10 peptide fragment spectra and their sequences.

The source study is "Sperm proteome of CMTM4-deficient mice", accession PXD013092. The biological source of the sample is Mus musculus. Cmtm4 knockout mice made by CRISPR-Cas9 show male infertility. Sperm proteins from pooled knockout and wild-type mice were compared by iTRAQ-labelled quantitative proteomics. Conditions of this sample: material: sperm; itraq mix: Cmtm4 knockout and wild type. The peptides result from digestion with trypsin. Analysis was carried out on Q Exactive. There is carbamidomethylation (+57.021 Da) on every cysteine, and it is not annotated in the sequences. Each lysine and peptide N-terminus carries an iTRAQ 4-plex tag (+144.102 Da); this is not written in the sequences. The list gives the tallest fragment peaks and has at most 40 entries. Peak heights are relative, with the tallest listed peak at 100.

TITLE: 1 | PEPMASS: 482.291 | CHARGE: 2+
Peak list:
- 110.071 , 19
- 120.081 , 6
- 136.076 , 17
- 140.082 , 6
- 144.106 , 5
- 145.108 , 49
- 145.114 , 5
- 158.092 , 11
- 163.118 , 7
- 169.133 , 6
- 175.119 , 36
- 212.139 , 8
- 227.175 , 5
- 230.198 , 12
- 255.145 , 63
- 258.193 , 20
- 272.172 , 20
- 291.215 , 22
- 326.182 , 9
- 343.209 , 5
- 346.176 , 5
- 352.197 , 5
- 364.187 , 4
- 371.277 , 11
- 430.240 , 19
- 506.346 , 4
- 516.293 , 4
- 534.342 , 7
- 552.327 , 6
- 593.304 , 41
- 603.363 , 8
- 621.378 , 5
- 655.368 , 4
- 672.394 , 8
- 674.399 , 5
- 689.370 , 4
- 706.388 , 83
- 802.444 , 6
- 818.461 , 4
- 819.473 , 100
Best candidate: ILYSAPR, 99%
Intensity explained: 65%; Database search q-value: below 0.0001; Observed mass: 962.567 Da
Marked peaks: 136.076 [Y immonium], 145.108 [tag ion], 158.092 [y(1)-NH3], 175.119 [y(1)], 230.198 [a(1)], 255.145 [y(2)-NH3], 258.193 [b(1)], 272.172 [y(2)], 326.182 [y(3)-NH3], 343.209 [y(3)], 346.176 [int(LYS-H2O)], 364.187 [int(LYS)], 371.277 [b(2)], 430.240 [y(4)], 506.346 [a(3)], 534.342 [b(3)], 593.304 [y(5)], 603.363 [b(4)-H2O], 621.378 [b(4)], 674.399 [b(5)-H2O], 706.388 [y(6)]

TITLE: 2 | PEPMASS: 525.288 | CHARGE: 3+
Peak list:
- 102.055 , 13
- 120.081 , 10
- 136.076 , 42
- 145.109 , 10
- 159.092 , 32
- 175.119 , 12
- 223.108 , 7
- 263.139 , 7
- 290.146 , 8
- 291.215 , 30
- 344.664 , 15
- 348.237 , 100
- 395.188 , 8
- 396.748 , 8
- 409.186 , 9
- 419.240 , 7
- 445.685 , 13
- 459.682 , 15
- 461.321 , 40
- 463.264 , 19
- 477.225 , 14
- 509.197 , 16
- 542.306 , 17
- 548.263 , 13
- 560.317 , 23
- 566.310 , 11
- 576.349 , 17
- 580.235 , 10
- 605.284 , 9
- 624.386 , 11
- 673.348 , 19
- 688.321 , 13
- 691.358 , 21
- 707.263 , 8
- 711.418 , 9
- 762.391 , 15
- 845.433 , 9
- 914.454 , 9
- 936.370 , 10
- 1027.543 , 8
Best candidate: NLTSMATSYLGK, 99%
Intensity explained: 52%; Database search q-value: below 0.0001; Observed mass: 1572.842 Da
Marked peaks: 136.076 [Y immonium], 145.109 [tag ion], 291.215 [y(1)], 348.237 [y(2)], 461.321 [y(3)], 542.306 [b(4)-H2O], 560.317 [b(4)], 624.386 [y(4)], 673.348 [b(5)-H2O], 691.358 [b(5)], 711.418 [y(5)], 762.391 [b(6)], 845.433 [b(7)-H2O]

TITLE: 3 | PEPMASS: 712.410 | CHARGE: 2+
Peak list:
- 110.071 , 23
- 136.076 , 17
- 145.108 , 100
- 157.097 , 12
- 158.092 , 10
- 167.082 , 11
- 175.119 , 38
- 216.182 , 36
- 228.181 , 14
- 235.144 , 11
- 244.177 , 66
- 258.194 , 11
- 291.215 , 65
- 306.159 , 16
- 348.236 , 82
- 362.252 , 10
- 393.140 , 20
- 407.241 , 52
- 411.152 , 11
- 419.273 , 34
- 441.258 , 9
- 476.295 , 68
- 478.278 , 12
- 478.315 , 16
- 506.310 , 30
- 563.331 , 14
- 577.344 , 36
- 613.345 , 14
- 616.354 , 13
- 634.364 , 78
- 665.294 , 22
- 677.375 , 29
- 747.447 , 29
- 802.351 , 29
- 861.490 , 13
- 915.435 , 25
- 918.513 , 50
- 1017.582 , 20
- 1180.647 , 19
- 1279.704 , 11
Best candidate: VYVGNLGTGAGK, 99%
Intensity explained: 75%; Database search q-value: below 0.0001; Observed mass: 1422.805 Da
Marked peaks: 136.076 [Y immonium], 145.108 [tag ion], 157.097 [int(VG)], 216.182 [a(1)], 244.177 [b(1)], 291.215 [y(1)], 348.236 [y(2)], 407.241 [b(2)], 419.273 [y(3)], 476.295 [y(4)], 478.315 [a(3)], 506.310 [b(3)], 563.331 [b(4)], 577.344 [y(5)], 616.354 [y(6)-H2O], 634.364 [y(6)], 677.375 [b(5)], 747.447 [y(7)], 861.490 [y(8)], 918.513 [y(9)], 1017.582 [y(10)], 1180.647 [y(11)]

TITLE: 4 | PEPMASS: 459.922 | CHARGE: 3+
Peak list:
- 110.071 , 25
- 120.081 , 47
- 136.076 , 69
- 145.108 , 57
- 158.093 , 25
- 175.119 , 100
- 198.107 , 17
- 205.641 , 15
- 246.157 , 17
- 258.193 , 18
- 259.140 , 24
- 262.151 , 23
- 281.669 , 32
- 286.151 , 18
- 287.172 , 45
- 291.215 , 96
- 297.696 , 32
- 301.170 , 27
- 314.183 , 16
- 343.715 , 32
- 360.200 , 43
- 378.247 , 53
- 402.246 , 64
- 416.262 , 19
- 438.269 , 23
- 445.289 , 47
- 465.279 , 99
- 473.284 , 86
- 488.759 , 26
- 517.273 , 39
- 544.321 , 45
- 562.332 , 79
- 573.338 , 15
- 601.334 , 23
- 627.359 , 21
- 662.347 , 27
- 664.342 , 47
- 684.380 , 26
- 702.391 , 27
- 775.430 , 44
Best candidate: RHYLFDVQR, 99%
Intensity explained: 40%; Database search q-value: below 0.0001; Observed mass: 1376.744 Da
Marked peaks: 110.071 [H immonium], 120.081 [F immonium], 136.076 [Y immonium], 145.108 [tag ion], 158.093 [y(1)-NH3], 175.119 [y(1)], 259.140 [y(4)^2], 286.151 [y(2)-NH3], 301.170 [b(3)^2], 402.246 [y(3)], 438.269 [b(2)], 488.759 [b(6)^2], 517.273 [y(4)], 573.338 [a(3)], 601.334 [b(3)], 664.342 [y(5)]

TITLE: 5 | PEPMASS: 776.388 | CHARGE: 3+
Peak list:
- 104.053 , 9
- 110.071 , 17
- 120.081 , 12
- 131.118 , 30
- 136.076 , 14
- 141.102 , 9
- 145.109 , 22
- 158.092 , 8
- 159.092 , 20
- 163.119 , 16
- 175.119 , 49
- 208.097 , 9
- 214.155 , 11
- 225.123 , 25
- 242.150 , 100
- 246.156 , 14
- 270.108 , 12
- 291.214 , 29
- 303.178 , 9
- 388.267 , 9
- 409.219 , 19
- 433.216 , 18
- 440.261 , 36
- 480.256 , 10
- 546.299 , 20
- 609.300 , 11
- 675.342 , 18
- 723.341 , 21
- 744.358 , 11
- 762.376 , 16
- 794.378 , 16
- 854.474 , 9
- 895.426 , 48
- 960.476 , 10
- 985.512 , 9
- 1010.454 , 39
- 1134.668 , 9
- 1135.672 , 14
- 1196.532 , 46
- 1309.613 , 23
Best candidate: QLQEETSPDGIMTEALPPAR, 90%
Intensity explained: 22%; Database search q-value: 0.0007; Observed mass: 2326.142 Da
Marked peaks: 104.053 [M immonium], 145.109 [tag ion], 158.092 [y(1)-NH3], 175.119 [y(1)], 246.156 [y(2)], 440.261 [y(4)], 675.342 [y(13)-H2O^2], 854.474 [y(8)], 960.476 [b(7)], 985.512 [y(9)]

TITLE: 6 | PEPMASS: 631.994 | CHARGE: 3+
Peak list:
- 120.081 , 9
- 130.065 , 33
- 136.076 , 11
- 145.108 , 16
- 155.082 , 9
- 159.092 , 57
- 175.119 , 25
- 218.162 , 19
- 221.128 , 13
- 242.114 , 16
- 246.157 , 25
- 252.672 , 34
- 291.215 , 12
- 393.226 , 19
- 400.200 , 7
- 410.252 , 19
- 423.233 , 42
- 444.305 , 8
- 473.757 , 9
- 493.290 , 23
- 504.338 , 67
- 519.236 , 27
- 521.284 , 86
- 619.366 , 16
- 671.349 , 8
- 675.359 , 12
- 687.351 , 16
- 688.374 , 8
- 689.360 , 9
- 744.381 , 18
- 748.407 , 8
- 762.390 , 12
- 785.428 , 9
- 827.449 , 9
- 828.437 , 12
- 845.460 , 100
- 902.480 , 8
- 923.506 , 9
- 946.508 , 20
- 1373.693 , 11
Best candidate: TFQPGSWTPEDGKR, 99%
Intensity explained: 80%; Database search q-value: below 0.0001; Observed mass: 1892.960 Da
Marked peaks: 120.081 [F immonium], 145.108 [tag ion], 155.082 [int(PG)], 159.092 [W immonium], 175.119 [y(1)], 218.162 [a(1)], 242.114 [int(PGS)], 246.157 [b(1)], 252.672 [y(3)^2], 393.226 [b(2)], 423.233 [y(6)^2], 473.757 [y(7)^2], 493.290 [a(3)], 504.338 [y(3)], 521.284 [b(3)], 619.366 [y(4)], 671.349 [int(PEDGK)], 675.359 [b(5)], 687.351 [y(11)^2], 744.381 [b(6)-H2O], 748.407 [y(5)], 762.390 [b(6)], 827.449 [y(6)-H2O], 828.437 [y(6)-NH3], 845.460 [y(6)], 946.508 [y(7)], 1373.693 [y(11)]

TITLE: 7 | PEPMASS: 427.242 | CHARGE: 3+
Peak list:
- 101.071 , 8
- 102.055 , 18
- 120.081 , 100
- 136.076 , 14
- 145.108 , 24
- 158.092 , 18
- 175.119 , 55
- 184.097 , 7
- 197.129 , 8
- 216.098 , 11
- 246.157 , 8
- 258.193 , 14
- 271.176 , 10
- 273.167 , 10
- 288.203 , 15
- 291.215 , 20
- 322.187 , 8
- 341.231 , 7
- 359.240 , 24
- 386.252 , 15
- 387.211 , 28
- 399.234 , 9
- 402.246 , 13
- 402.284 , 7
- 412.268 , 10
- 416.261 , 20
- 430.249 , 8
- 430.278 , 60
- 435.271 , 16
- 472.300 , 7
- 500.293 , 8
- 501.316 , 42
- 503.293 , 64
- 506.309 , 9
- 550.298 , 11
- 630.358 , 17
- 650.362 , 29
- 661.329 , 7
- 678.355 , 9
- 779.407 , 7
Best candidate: ITAAEFSQLR, 99%
Intensity explained: 73%; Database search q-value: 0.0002; Observed mass: 1278.704 Da
Marked peaks: 101.071 [Q immonium], 102.055 [E immonium], 120.081 [F immonium], 145.108 [tag ion], 158.092 [y(1)-NH3], 175.119 [y(1)], 216.098 [int(SQ)], 258.193 [b(1)], 271.176 [y(2)-NH3], 288.203 [y(2)], 341.231 [b(2)-H2O], 359.240 [b(2)], 399.234 [y(3)-NH3], 402.284 [a(3)], 412.268 [b(3)-H2O], 416.261 [y(3)], 430.278 [b(3)], 501.316 [b(4)], 503.293 [y(4)], 630.358 [b(5)], 650.362 [y(5)], 779.407 [y(6)]

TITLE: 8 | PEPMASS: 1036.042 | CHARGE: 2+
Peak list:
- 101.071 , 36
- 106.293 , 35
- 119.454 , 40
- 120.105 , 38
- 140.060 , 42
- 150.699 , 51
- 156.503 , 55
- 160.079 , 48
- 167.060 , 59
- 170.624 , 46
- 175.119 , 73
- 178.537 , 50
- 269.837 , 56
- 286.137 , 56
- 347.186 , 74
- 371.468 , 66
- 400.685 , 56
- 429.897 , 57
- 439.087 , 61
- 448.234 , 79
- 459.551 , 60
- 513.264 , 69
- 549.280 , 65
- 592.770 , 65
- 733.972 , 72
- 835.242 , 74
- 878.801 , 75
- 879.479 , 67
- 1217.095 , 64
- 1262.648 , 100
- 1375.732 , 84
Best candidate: AMTTFLSTLGAQCVIASR, 90%
Intensity explained: 27%; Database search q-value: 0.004; Observed mass: 2070.069 Da
Marked peaks: 101.071 [Q immonium], 175.119 [y(1)], 347.186 [b(2)], 448.234 [b(3)], 549.280 [b(4)], 1262.648 [y(12)], 1375.732 [y(13)]

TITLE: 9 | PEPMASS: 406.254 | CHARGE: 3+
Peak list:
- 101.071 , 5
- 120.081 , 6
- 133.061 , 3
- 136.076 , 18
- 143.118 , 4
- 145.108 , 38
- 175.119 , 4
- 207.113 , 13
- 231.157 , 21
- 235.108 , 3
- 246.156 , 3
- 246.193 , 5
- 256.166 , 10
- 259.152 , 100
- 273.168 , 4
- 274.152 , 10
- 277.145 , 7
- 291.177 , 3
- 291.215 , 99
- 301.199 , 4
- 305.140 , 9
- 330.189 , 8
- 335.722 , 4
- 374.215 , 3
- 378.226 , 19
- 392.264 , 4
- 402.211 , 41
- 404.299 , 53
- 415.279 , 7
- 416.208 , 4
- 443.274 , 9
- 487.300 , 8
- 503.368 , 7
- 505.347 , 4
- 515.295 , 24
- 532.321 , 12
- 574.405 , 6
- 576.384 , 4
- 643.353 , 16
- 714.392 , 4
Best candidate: EQLQAVLK, 99%
Intensity explained: 52%; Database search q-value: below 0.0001; Observed mass: 1215.740 Da
Marked peaks: 101.071 [Q immonium], 145.108 [tag ion], 246.156 [a(1)], 274.152 [b(1)], 291.215 [y(1)], 374.215 [a(2)], 402.211 [b(2)], 404.299 [y(2)], 487.300 [a(3)], 503.368 [y(3)], 515.295 [b(3)], 574.405 [y(4)], 643.353 [b(4)], 714.392 [b(5)]

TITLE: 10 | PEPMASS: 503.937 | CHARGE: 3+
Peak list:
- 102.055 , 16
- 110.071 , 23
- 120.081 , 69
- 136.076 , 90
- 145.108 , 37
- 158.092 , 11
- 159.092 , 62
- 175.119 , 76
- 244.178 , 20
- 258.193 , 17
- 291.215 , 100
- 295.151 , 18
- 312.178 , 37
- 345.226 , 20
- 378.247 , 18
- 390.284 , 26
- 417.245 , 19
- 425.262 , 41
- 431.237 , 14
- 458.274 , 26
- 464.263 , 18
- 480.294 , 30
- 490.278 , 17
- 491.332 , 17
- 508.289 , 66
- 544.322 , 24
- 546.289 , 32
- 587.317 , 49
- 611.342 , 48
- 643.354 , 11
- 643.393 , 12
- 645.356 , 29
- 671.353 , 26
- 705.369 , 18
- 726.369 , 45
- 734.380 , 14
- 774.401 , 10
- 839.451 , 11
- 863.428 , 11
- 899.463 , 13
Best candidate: VTYYLDWIHR, 99%
Intensity explained: 56%; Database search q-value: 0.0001; Observed mass: 1508.789 Da
Marked peaks: 110.071 [H immonium], 136.076 [Y immonium], 145.108 [tag ion], 158.092 [y(1)-NH3], 159.092 [W immonium], 175.119 [y(1)], 244.178 [b(1)], 295.151 [y(2)-NH3], 312.178 [y(2)], 345.226 [b(2)], 425.262 [y(3)], 480.294 [a(3)], 490.278 [b(3)-H2O], 508.289 [b(3)], 611.342 [y(4)], 643.354 [a(4)], 671.353 [b(4)], 726.369 [y(5)], 839.451 [y(6)], 899.463 [b(6)]